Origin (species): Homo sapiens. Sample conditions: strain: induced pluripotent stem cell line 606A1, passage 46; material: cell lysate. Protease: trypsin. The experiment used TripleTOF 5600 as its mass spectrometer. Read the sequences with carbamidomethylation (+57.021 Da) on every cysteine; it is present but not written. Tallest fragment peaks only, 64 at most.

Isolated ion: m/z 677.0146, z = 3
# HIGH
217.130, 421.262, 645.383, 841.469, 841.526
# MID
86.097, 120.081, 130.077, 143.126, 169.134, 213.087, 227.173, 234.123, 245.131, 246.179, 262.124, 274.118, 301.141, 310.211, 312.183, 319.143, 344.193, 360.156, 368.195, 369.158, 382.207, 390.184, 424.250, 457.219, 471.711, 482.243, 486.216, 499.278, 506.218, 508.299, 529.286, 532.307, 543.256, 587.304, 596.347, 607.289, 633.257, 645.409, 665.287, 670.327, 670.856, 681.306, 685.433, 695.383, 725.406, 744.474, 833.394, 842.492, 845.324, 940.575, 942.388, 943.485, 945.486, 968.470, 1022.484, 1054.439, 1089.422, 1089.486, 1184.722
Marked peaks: y2 +VK at 246.18 | y5 +NTA at 532.31 | y6 +L at 645.38 | y7 +V at 744.47 | y8 +P at 841.53 | y8++ at 421.26 | y9 +V at 940.58 | y11 +PF at 1184.72 | b3 +NFG at 319.14 | b4 +A at 390.18 | b6 +EN at 633.26 | b9 +PDP at 942.39 | a2 at 234.12 | int PVL at 310.21 | int DPF at 360.16 | immonium L/I at 86.10 | immonium F at 120.08
Suggested sequence: NFGAENPDPFVPVLNTAVK
Estimated probability: 99%
Mods: none
Calculated mass: 2028.0316 Da
Share of listed intensity explained: 37%
Backbone bonds with an ion: 11 of 18
Organism: Homo sapiens
Measured neutral mass: 2028.022 Da
Stretches of unproven order: N1-G3, E5-N6, P7-D8, N15-A17, V18-K19